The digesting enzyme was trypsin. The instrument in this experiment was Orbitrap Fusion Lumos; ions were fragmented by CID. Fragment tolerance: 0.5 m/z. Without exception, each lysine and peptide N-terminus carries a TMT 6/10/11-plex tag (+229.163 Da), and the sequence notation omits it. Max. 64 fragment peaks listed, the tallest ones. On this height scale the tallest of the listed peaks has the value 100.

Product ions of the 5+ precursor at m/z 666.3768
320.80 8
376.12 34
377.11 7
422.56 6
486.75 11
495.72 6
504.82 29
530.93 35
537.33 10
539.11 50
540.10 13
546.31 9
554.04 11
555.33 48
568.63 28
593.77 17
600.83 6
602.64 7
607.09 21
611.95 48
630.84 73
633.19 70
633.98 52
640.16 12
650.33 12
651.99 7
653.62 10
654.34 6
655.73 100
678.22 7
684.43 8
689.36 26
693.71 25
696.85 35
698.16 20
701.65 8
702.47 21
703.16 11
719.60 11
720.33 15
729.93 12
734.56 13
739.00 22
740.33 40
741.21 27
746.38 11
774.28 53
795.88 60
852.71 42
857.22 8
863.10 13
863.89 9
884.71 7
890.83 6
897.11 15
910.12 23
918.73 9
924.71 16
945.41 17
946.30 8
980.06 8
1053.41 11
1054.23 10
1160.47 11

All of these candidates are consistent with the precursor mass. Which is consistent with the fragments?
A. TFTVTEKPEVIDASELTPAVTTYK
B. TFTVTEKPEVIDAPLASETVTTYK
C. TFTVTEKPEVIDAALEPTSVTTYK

Choose A, TFTVTEKPEVIDASELTPAVTTYK. The counts of b and y ions that match are 19 for A, 14 for B and 15 for C.

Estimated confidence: 99%
Peak labels: [(376.12, "y1 +K"), (539.11, "y2 +Y"), (640.16, "y3 +T"), (320.80, "y3^2"), (504.82, "y7^2"), (555.33, "y8^2 +T"), (611.95, "y9^2 +L"), (918.73, "y15^2"), (678.22, "b4"), (633.19, "b7^2 +TEK"), (795.88, "b10^2 +PEV"), (852.71, "b11^2 +I"), (945.41, "b13^2 +DA"), (1053.41, "b15^2 +SE"), (1160.47, "b17^2 +LT"), (980.06, "b14-H2O^2"), (746.38, "b9^2 or y12-H2O^2"), (910.12, "b12^2 or y15-H2O^2"), (377.11, "y1 isotope"), (540.10, "y2 isotope")]